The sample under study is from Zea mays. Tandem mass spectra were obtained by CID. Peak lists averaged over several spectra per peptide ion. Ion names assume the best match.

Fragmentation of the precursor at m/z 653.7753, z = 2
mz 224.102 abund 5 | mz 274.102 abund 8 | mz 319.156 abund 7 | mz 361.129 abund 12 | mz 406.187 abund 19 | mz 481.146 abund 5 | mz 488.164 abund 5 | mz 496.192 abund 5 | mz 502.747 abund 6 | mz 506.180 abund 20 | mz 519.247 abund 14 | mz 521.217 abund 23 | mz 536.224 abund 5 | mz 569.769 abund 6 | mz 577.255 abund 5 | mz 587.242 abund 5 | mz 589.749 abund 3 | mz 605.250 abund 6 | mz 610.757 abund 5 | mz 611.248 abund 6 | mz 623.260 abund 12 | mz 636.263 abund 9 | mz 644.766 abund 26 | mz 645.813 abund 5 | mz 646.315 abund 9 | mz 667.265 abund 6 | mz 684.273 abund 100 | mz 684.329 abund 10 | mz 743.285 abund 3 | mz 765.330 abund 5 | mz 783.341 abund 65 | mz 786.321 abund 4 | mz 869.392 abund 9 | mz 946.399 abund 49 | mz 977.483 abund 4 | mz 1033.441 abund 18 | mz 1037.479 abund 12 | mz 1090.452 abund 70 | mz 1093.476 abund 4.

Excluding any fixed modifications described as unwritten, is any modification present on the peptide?
Affirmative: deamidation on N10.

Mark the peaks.
319.156 y3+ | 406.187 y4+ | 521.217 y5+ | 684.273 y6+ | 783.341 y7+ | 946.399 y8+ | 1033.441 y9+ | 1090.452 y10+ | 274.102 b3+ | 361.129 b4+ | 623.260 b6+ | 786.321 b7+ | 765.330 y7-H2O+ | 506.180 b5-H2O+ | 605.250 b6-H2O+ | 644.766 precursor-H2O++ | 481.146 internal YDSN[+0.9840]

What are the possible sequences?
SEGSYVYDSN[+0.9840]GK (prob. 99%)

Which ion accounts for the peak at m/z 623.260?
At m/z 623.260: b6+, corresponding to the first 6 residues (SEGSYV), charge 1+.